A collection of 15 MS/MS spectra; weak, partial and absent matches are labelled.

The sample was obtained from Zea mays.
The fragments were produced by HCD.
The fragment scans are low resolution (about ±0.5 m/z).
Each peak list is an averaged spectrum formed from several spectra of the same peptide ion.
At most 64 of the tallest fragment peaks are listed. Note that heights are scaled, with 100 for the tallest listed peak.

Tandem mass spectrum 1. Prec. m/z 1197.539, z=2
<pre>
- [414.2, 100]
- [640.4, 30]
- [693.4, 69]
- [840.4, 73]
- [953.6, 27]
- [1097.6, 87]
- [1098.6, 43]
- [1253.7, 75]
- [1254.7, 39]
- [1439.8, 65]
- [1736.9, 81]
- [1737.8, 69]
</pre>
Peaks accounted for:
693.4,y6
840.4,y7
953.6,y8
1097.6,y10
1253.7,y12
1439.8,y13
1736.9,y16
414.2,b4
640.4,b6-H2O
1098.6,y10 iso1
1254.7,y12 iso1
1737.8,y16 iso1
Best match: SPNDPFPAEWGVGSIFGAEC[Carbamidomethyl]EK (90%)
Formula: C107H152N26O35S | Intensity explained: 100% | Residues the ladder does not order: S1-D4, P5-F6, P7-E9, G11-V12, G13-S14, G17-K22

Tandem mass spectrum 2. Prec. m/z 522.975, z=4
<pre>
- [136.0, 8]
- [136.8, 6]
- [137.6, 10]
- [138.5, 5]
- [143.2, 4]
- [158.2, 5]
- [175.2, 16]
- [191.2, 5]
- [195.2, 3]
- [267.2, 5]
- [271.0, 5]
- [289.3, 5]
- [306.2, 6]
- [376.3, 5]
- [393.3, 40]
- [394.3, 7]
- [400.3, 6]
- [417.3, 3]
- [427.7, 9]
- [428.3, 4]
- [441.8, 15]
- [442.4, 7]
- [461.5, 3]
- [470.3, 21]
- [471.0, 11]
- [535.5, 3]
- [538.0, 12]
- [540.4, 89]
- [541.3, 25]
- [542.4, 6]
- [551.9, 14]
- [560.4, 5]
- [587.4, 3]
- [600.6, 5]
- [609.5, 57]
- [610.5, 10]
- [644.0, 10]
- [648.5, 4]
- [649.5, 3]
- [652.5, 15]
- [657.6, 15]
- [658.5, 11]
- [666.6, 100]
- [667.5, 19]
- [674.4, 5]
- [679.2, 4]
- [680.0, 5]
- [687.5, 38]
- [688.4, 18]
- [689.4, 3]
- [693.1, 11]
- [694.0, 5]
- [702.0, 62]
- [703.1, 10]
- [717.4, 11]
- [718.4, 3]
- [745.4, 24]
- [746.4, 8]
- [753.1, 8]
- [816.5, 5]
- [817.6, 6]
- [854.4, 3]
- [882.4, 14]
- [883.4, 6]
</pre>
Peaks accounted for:
175.2,y1
306.2,y2
393.3,y3
540.4,y4
687.5,y5
400.3,b3
560.4,b4
674.4,b6
745.4,b7
882.4,b8
441.8,b8++
470.3,b9++
551.9,b10++
609.5,b11++
666.6,b12++
702.0,b13++
158.2,y1-NH3
289.3,y2-NH3
376.3,y3-NH3
717.4,a7
394.3,y3 iso1
541.3,y4 iso1
688.4,y5 iso1
746.4,b7 iso1
Best match: RNEC[Carbamidomethyl]GGAHGYDNAFFSMR (99%)
Formula: C87H125N29O28S2 | Intensity explained: 68% | Residues the ladder does not order: R1-E3

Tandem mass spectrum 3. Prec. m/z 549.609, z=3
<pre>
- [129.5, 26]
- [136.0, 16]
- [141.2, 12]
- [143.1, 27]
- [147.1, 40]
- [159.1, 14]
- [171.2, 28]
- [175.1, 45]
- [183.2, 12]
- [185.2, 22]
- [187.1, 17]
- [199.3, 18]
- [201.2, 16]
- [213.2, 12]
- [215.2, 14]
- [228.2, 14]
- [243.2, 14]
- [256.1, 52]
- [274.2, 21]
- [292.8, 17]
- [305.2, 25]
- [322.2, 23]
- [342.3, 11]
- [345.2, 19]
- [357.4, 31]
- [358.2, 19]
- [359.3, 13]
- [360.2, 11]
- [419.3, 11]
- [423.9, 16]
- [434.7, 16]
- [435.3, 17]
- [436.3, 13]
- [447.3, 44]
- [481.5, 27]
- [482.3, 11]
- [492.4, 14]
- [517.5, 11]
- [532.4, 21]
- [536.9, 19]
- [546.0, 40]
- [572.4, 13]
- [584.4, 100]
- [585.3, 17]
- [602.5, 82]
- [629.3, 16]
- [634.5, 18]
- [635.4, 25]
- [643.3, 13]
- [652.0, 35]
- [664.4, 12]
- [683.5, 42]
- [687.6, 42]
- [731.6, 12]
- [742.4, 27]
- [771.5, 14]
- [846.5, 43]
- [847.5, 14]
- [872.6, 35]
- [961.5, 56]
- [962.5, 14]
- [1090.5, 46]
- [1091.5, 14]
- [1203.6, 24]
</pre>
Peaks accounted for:
360.2,y3
447.3,y4
584.4,y5
292.8,y5++
683.5,y6
846.5,y7
423.9,y7++
961.5,y8
481.5,y8++
1090.5,y9
546.0,y9++
1203.6,y10
602.5,y10++
652.0,y11++
687.6,y12++
274.2,b3
345.2,b4
532.4,b10++
215.2,y2-NH3
256.1,b3-H2O
635.4,b12-H2O++
147.1,a2
175.1,b2 or y1
342.3,y3-H2O or y6++
136.0,imm(Y)
585.3,y5 iso1
847.5,y7 iso1
962.5,y8 iso1
1091.5,y9 iso1
Best match: SSVAVLEDYVHSQGR (99%)
Formula: C70H111N21O25 | Intensity explained: 61% | Residues the ladder does not order: S1-V3, Q13-R15

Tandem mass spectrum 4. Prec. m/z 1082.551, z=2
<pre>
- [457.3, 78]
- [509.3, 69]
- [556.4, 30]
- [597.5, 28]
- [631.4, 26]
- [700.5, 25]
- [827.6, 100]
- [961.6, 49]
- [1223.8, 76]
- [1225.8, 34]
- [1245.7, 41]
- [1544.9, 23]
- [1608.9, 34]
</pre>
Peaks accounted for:
509.3,y4
961.6,y8
1245.7,y11
1608.9,y14
457.3,b4
556.4,b5
Best match: SQQLVM[Oxidation]ESNGLEPLLTNFK (90%)
Formula: C94H154N24O32S | Intensity explained: 49% | Residues the ladder does not order: S1-L4, M6-S8, N9-L11, E12-L15, T16-K19

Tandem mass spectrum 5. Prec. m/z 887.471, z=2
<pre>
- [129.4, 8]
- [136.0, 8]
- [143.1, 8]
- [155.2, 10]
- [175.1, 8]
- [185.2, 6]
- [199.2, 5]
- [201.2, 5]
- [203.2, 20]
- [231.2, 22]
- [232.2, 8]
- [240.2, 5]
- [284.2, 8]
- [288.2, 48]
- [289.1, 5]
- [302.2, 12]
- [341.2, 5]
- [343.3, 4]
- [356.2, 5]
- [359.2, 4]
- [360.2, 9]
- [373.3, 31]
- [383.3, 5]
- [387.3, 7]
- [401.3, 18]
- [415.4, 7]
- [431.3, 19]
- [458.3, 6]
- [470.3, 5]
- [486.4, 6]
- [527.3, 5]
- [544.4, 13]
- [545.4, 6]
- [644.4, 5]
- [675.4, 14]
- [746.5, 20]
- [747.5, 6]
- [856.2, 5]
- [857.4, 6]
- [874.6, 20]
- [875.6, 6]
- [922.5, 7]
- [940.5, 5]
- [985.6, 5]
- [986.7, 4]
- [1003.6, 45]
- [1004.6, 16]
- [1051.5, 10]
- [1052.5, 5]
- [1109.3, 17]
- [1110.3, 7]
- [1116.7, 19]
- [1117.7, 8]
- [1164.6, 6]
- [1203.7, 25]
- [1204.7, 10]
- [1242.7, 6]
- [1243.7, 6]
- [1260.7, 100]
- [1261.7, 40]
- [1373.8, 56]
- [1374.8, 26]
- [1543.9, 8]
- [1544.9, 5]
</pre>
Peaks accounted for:
175.1,y1
232.2,y2
360.2,y3
431.3,y4
544.4,y5
675.4,y6
746.5,y7
874.6,y8
1003.6,y9
1116.7,y10
1203.7,y11
1260.7,y12
1373.8,y13
1543.9,y15
231.2,b2
288.2,b3
401.3,b4
343.3,y3-NH3
527.3,y5-NH3
857.4,y8-NH3
985.6,y9-H2O
1242.7,y12-H2O
1243.7,y12-NH3
383.3,b4-H2O
203.2,a2
373.3,a4
486.4,a5
545.4,y5 iso1
747.5,y7 iso1
875.6,y8 iso1
1004.6,y9 iso1
1117.7,y10 iso1
1204.7,y11 iso1
1261.7,y12 iso1
1374.8,y13 iso1
1544.9,y15 iso1
Best match: VMGIIGSIEQAMLAQGR (99%)
Formula: C75H132N22O23S2 | Intensity explained: 78% | Residues the ladder does not order: V1-M2

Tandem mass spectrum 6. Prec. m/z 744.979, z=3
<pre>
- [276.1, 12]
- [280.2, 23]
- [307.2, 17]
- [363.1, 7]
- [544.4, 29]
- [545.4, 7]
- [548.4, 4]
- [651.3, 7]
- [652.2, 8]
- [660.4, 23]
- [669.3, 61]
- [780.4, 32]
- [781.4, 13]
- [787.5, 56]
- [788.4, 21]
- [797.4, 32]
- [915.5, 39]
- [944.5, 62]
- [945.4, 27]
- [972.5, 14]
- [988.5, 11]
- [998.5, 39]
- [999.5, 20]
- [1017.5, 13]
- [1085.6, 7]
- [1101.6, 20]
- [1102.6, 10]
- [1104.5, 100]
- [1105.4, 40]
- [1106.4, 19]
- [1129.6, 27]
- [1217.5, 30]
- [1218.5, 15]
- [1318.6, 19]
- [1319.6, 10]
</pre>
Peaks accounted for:
307.2,y2
669.3,y5
797.4,y6
944.5,y7
1104.5,y8
1217.5,y9
1318.6,y10
544.4,b4
787.5,b6
915.5,b7
1129.6,b9
652.2,y5-NH3
780.4,y6-NH3
998.5,b8-H2O
988.5,a8
1101.6,a9
545.4,b4 iso1
781.4,y6-NH3 iso1
788.4,b6 iso1
945.4,y7 iso1
999.5,b8-H2O iso1
1105.4,y8 iso1
1218.5,y9 iso1
1319.6,y10 iso1
Best match: RWSNDQQTLC[Carbamidomethyl]FQC[Carbamidomethyl]DSC[Carbamidomethyl]K (99%)
Formula: C90H137N29O32S3 | Intensity explained: 84% | Residues the ladder does not order: R1-N4, D5-Q6, C13-S15, C16-K17

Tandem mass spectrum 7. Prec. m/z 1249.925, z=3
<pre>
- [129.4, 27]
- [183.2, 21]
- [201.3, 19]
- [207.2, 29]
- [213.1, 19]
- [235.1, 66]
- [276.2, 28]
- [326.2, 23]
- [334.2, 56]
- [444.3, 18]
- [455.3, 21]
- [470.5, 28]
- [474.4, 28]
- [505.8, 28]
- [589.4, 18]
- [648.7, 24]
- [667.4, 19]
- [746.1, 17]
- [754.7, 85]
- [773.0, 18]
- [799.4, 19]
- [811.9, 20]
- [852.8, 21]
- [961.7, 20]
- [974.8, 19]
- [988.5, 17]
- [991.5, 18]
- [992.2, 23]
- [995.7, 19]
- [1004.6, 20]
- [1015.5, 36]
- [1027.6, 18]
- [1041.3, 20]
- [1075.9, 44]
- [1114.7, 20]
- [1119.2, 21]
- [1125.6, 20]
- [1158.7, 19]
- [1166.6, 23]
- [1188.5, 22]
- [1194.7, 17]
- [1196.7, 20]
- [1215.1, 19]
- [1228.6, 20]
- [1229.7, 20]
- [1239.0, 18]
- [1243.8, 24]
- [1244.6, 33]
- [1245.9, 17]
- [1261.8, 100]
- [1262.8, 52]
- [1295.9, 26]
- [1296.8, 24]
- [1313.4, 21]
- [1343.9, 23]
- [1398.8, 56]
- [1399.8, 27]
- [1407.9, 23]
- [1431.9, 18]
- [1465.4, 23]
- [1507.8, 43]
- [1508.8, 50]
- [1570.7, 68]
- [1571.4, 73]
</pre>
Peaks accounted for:
276.2,y2
474.4,y4
589.4,y5
470.5,y8++
505.8,y9++
1196.7,y10
1295.9,y11
648.7,y11++
1507.8,y13
754.7,y13++
991.5,y17++
1075.9,y19++
1119.2,y20++
1261.8,y23++
1407.9,y25++
1465.4,y26++
1570.7,y28++
235.1,b2
334.2,b3
1398.8,y25-H2O++
1571.4,b28-H2O++
207.2,a2
1296.8,y11 iso1
1508.8,y13 iso1
Best match: SFVFQPLDEYPTSSPAPFDDPDVWAPPRDTPTR (99%)
Formula: C172H243N41O54 | Intensity explained: 53% | Residues the ladder does not order: S1-F2, F4-Q5, P6-L7, E9-Y10, P11-S13, P15-A16, P17-D20, P21-D22, P26-R28, T30-P31, T32-R33

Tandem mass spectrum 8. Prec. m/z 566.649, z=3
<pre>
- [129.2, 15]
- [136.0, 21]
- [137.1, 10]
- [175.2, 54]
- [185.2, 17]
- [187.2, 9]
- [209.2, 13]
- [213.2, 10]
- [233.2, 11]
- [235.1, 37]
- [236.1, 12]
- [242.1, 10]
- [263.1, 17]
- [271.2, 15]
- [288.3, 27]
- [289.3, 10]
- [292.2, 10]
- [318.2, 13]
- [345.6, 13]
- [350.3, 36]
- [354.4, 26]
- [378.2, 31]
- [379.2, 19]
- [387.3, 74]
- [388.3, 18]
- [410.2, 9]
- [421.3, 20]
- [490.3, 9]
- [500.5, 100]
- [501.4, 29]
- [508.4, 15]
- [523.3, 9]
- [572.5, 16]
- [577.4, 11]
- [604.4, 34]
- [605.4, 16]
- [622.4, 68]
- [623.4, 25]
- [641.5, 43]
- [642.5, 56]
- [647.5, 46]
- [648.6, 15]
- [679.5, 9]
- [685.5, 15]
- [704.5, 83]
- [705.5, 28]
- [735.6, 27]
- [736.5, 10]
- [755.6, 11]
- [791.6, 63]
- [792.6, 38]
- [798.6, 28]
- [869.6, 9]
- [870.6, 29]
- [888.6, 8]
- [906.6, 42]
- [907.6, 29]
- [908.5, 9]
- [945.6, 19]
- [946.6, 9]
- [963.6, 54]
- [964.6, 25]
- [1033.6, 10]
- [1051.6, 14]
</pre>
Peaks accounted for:
175.2,y1
288.3,y2
387.3,y3
500.5,y4
647.5,y5
704.5,y6
791.6,y7
906.6,y8
963.6,y9
213.2,b2
350.3,b3
421.3,b4
508.4,b5
622.4,b6
735.6,b7
1051.6,b11
888.6,y8-H2O
945.6,y9-H2O
604.4,b6-H2O
1033.6,b11-H2O
388.3,y3 iso1
501.4,y4 iso1
623.4,b6 iso1
648.6,y5 iso1
705.5,y6 iso1
736.5,b7 iso1
946.6,y9-H2O iso1
964.6,y9 iso1
Best match: VLHASNIGDSGFLVIR (99%)
Formula: C76H124N22O22 | Intensity explained: 60% | Residues the ladder does not order: V1-L2

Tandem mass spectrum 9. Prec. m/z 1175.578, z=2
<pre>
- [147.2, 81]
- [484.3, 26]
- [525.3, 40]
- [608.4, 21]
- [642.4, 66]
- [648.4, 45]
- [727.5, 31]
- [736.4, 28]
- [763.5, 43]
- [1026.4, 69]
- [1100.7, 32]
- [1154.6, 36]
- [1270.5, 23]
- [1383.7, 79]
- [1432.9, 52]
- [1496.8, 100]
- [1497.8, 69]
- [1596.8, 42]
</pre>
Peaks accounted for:
147.2,y1
648.4,y6
763.5,y7
1154.6,y10
1383.7,y12
1496.8,y13
1026.4,y19++
484.3,b5
642.4,b7
727.5,a8
1497.8,y13 iso1
Best match: VLSPSTGIVLNDEM[Oxidation]DDFSVPAK (90%)
Formula: C102H164N24O37S | Intensity explained: 73% | Residues the ladder does not order: V1-S3, P4-S5, T6-G7, I8-V9, N11-D12, E13-D15, F17-A21

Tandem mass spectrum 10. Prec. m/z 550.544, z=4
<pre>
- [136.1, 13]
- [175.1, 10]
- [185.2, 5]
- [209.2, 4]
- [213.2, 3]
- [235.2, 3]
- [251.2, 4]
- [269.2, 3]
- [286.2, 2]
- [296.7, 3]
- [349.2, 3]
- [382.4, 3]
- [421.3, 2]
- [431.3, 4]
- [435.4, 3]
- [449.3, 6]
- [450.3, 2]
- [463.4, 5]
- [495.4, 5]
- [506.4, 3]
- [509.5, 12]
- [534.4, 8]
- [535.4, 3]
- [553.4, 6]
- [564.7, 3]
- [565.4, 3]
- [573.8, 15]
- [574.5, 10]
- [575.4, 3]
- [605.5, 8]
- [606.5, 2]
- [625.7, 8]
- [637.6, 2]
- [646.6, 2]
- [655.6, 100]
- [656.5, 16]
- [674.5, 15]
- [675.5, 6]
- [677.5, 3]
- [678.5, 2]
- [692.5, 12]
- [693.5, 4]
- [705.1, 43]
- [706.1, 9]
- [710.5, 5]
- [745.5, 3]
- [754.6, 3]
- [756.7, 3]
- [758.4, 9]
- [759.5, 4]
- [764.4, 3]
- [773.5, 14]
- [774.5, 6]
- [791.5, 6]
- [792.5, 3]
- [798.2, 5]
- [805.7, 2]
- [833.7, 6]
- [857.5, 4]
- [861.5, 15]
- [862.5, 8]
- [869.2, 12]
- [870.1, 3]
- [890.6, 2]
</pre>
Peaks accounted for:
175.1,y1
764.4,y6
861.5,y7
509.5,y8++
573.8,y9++
655.6,y10++
705.1,y11++
754.6,y12++
833.7,y14++
869.2,y15++
213.2,b2
463.4,b4
534.4,b5
605.5,b6
692.5,b7
791.5,b8
890.6,b9
286.2,y2-H2O
674.5,b7-H2O
773.5,b8-H2O
758.4,b14-H2O++ or b14-NH3++
136.1,imm(Y)
606.5,b6 iso1
675.5,b7-H2O iso1
693.5,b7 iso1
774.5,b8-H2O iso1
792.5,b8 iso1
862.5,y7 iso1
Best match: VLIHAASVVYERPPDFTER (99%)
Formula: C100H155N27O29 | Intensity explained: 69% | Residues the ladder does not order: V1-L2, I3-H4, P14-E18

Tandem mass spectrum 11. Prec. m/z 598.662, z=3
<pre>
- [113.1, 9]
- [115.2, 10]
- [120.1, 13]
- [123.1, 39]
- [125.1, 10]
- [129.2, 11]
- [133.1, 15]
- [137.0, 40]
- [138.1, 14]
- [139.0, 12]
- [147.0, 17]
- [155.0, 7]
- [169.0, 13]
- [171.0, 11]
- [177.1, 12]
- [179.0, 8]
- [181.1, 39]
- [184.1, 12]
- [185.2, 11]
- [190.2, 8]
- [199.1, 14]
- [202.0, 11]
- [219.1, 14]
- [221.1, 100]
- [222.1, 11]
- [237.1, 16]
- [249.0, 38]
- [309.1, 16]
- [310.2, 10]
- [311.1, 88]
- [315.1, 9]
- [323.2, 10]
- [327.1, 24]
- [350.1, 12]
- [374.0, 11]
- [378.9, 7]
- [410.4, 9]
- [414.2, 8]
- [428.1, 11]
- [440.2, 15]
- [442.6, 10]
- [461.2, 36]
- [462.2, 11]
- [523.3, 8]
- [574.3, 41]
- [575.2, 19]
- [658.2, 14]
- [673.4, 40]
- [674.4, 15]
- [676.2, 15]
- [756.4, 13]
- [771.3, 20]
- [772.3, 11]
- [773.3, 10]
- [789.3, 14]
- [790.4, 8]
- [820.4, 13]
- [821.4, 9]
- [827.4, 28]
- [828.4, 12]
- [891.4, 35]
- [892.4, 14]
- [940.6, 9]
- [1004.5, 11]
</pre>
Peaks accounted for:
147.0,y1
374.0,y3
461.2,y4
574.3,y5
673.4,y6
820.4,y7
891.4,y8
1004.5,y9
249.0,b2
350.1,b3
221.1,a2
120.1,imm(F)
462.2,y4 iso1
575.2,y5 iso1
821.4,y7 iso1
892.4,y8 iso1
Best match: TFTPTQ[Deamidated]LLAM[Oxidation]VLSNLK (95%)
Formula: C81H136N18O25S | Intensity explained: 36% | Residues the ladder does not order: T1-F2, P4-L7, N14-L15

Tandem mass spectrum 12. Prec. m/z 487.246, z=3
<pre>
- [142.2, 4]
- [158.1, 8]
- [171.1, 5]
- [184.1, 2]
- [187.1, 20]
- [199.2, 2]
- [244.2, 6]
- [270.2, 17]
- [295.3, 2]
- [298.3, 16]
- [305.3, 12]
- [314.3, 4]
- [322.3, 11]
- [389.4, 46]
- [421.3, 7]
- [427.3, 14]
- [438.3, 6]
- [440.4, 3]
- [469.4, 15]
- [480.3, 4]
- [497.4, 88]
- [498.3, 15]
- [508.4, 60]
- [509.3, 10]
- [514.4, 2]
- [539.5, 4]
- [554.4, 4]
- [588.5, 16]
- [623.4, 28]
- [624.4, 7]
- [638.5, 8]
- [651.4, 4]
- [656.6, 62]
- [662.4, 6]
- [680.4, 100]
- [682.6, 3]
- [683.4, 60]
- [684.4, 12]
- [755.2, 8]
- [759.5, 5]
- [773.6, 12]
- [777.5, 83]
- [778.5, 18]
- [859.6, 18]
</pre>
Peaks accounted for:
322.3,y2
421.3,y3
508.4,y4
623.4,y5
680.4,y6
777.5,y7
389.4,y7++
440.4,b3
497.4,b4
683.4,b5
158.1,y1-NH3
305.3,y2-NH3
662.4,y6-H2O
759.5,y7-H2O
480.3,b4-NH3
469.4,a4
498.3,b4 iso1
509.3,y4 iso1
624.4,y5 iso1
684.4,b5 iso1
778.5,y7 iso1
Best match: RWPGWPGDSVFR (99%)
Formula: C69H94N20O16 | Intensity explained: 71% | Residues the ladder does not order: R1-P3, F11-R12

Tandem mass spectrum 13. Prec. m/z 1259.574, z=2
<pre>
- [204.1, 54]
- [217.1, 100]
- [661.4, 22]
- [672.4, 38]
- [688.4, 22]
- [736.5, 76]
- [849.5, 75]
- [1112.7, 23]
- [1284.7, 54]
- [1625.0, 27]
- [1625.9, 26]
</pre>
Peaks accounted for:
736.5,y6
849.5,y7
1625.0,y14
217.1,b2
688.4,b6-H2O
1625.9,y14 iso1
Best match: SEFDVQSTFEGDNNVLM[Oxidation]QQVSK (60%)

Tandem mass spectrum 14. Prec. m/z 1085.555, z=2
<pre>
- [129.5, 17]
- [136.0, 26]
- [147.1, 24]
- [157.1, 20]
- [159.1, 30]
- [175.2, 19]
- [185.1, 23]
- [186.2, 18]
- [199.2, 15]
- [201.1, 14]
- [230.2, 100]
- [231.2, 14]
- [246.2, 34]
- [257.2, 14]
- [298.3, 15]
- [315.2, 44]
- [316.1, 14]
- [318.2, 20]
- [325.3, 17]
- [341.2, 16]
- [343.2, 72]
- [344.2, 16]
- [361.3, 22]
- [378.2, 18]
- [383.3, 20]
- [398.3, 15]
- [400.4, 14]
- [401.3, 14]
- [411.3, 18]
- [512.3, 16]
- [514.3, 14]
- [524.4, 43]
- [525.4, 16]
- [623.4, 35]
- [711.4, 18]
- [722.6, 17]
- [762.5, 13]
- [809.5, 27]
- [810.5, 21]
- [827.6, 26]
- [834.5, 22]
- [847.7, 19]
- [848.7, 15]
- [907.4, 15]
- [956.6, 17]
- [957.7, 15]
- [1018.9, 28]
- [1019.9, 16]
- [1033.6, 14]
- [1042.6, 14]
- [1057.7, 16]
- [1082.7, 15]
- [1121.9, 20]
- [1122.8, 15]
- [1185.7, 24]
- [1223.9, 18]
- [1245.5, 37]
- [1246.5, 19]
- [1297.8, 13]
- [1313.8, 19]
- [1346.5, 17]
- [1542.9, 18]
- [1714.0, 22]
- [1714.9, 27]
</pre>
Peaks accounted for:
147.1,y1
246.2,y2
361.3,y3
524.4,y4
623.4,y5
722.6,y6
809.5,y7
956.6,y8
1057.7,y9
1185.7,y10
1313.8,y11
1542.9,y13
1714.9,y15
159.1,b2
230.2,b3
343.2,b4
325.3,b4-H2O
711.4,b8-H2O
315.2,a4
136.0,imm(Y)
525.4,y4 iso1
Best match: SAAIIGN[Deamidated]TQQQTFSVVYDVK (75%) or SAAIIGNTQ[Deamidated]QQTFSVVYDVK (20%) or SAAIIGNTQQ[Deamidated]QTFSVVYDVK (5%)

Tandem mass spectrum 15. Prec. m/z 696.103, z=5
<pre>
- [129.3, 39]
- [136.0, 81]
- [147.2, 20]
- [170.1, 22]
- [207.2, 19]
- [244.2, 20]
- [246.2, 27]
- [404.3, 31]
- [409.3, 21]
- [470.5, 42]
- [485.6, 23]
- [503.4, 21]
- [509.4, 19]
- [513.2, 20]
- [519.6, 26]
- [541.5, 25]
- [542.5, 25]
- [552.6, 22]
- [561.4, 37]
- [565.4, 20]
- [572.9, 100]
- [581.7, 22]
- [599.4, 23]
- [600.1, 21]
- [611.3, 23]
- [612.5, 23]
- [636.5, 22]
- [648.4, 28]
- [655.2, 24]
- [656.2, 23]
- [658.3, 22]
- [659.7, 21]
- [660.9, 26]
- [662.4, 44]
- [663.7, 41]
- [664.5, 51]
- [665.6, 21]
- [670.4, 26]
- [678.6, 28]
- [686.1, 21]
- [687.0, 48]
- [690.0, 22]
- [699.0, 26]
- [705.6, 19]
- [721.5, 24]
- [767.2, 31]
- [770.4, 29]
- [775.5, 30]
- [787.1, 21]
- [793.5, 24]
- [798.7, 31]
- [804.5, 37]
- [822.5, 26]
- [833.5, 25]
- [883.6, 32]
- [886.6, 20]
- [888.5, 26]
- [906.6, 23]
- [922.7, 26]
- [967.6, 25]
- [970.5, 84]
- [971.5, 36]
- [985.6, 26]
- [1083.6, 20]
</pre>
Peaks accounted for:
147.2,y1
404.3,y3
541.5,y4
770.4,y6
883.6,y7
970.5,y8
1083.6,y9
542.5,y9++
599.4,y10++
409.3,b4
565.4,b6
664.5,b7
721.5,b8
822.5,b9
985.6,b10
600.1,b12++
804.5,b9-H2O
967.6,b10-H2O
636.5,a7
129.3,a2 or y1-H2O
244.2,y2 or a3
798.7,y19+++ or b21+++
665.6,b7 iso1
971.5,y8 iso1
Best match: VGDHVGVGTYVNSC[Carbamidomethyl]RDC[Carbamidomethyl]ENC[Carbamidomethyl]NISLDNHC[Carbamidomethyl]PK (99%)
Formula: C139H218N46O51S4 | Intensity explained: 38% | Residues the ladder does not order: V1-H4, V5-G6, V11-N12, S13-C20, D25-N26, C28-P29